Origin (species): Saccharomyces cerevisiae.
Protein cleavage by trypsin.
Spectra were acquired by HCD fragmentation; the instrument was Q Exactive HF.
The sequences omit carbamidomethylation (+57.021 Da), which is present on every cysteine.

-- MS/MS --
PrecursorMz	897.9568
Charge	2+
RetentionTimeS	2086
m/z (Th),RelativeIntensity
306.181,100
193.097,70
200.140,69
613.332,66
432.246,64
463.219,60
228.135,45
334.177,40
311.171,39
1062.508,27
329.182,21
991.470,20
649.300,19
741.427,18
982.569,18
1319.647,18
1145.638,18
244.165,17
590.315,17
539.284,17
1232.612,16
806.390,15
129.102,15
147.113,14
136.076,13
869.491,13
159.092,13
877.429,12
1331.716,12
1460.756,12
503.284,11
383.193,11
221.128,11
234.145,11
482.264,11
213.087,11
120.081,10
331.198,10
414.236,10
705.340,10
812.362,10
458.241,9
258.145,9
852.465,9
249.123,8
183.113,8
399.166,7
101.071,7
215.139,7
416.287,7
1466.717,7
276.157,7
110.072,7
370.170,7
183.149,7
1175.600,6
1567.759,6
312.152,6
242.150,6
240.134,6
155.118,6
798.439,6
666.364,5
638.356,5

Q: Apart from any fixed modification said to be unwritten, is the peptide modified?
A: None.

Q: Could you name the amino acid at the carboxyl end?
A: It is lysine (K).

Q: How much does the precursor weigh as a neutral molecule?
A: In daltons, 1793.899, from (m/z − 1.00728) × 2.

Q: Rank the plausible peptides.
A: NITFSGLANATDSAPTSK [90%]

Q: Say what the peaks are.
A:
- y(1), 147.113
- y(2), 234.145
- y(4), 432.246
- y(5), 503.284
- y(6), 590.315
- y(7), 705.340
- y(8), 806.390
- y(9), 877.429
- y(10), 991.470
- y(11), 1062.508
- y(12), 1175.600
- y(13), 1232.612
- y(14), 1319.647
- y(15), 1466.717
- y(16), 1567.759
- b(2), 228.135
- b(3), 329.182
- y(1)-H2O, 129.102
- y(4)-H2O, 414.236
- b(3)-H2O, 311.171
- b(3)-NH3, 312.152
- b(4)-H2O, 458.241
- a(2), 200.140
- SGL-H2O internal, 240.134
- GLA internal, 242.150
- SGL internal, 258.145
- imm(F), 120.081